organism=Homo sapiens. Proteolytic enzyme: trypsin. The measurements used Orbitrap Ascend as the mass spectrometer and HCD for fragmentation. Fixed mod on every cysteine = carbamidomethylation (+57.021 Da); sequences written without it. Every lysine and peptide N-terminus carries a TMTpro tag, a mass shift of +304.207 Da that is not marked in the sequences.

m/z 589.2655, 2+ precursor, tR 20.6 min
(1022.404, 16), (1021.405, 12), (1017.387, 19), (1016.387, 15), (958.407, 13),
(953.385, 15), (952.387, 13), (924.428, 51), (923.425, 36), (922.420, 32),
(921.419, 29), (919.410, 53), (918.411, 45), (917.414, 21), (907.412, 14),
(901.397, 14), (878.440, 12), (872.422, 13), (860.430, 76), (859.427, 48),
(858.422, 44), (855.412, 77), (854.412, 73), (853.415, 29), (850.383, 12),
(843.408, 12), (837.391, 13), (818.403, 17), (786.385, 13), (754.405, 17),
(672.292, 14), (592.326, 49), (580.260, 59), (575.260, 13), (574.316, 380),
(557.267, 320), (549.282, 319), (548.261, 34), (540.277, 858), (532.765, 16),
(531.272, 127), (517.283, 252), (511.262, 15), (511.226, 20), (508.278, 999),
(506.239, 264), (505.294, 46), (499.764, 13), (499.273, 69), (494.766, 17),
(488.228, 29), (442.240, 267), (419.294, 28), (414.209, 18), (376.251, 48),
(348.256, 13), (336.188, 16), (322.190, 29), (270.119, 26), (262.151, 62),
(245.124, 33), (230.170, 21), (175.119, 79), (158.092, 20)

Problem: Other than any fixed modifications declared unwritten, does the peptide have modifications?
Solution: Yes. To be listed: phosphorylation on S3 and oxidation on M5.

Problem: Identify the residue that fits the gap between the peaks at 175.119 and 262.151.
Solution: Here the gap is 87.032, a match for serine (S) with its residue mass of 87.032.

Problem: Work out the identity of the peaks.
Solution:
| m/z | ion |
|---|---|
| 540.277 | precursor-H3PO4^2+ |
| 574.316 | b3-H3PO4 |
| 557.267 | precursor-CH4SO^2+ |
| 442.240 | y4-CH4SO |
| 506.239 | y4 |
| 175.119 | y1 |
| 262.151 | y2 |
| 580.260 | precursor-H2O^2+ |
| 376.251 | b1 |
| 505.294 | b2 |
| 245.124 | y2-NH3 |
| 488.228 | y4-H2O |
| 158.092 | y1-NH3 |
| 818.403 | b5-H3PO4 |
| 672.292 | b3 |
| 575.260 | y5-H3PO4 |
| 348.256 | a1 |

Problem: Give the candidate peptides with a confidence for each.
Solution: AES(ph)PM(ox)SR - firm

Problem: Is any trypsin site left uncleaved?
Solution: None present.

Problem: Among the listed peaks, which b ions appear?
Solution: b1, b2 and b3.

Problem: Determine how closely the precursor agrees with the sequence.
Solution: The expected m/z is 589.2658, making the error -0.5 ppm.

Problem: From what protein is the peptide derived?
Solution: Coiled-coil domain-containing protein 9B (CCDC9B, Q6ZUT6), residues 53 to 59.